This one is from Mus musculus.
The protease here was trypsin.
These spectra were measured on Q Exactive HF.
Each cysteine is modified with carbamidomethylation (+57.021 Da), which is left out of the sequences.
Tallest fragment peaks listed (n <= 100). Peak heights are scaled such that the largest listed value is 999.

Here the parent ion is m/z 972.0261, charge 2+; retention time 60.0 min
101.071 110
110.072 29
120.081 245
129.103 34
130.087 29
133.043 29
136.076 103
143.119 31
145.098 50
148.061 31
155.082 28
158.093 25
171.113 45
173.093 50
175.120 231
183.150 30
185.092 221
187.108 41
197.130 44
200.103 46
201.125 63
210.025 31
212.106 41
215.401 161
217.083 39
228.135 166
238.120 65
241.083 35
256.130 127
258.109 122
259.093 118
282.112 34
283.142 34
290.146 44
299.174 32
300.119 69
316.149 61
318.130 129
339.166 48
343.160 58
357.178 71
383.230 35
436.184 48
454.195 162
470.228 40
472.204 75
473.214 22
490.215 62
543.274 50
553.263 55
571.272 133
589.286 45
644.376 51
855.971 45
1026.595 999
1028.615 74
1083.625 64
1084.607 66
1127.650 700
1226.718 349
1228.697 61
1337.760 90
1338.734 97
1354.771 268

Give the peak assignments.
{"y1 +R": 175.120, "y2 +D": 290.146, "y5 +LQL": 644.376, "y9": 1026.595, "y10 +T": 1127.650, "y11 +V": 1226.718, "y12 +Q": 1354.771, "b2 +AT": 173.093, "b5 +TTD": 490.215, "b6 +V": 589.286, "y1-NH3": 158.093, "y12-NH3": 1337.760, "b2-H2O": 155.082, "b3-H2O": 256.130, "b4-H2O": 357.178, "b5-H2O": 472.204, "b6-H2O": 571.272, "a2": 145.098, "internal VT": 201.125, "internal TD": 217.083, "internal VQ": 228.135, "internal TTD-H2O": 300.119, "internal TDV": 316.149, "internal TTD": 318.130, "internal DVQ": 343.160, "internal PTAL": 383.230, "imm. Q": 101.071}

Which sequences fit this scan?
ATTTDVQVTPTALLQLDR
Estimated probability: 99%

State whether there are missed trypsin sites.
No site was missed.

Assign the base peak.
Assignment for m/z 1026.595: y9, i.e. the last 9 residues (PTALLQLDR), charge 1+.

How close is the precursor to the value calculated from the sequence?
Referenced to the computed m/z of 972.0258, the error is +0.3 ppm.

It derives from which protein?
Ribosomal L1 domain-containing protein 1 (Rsl1d1, Q8BVY0), residues 16 to 33.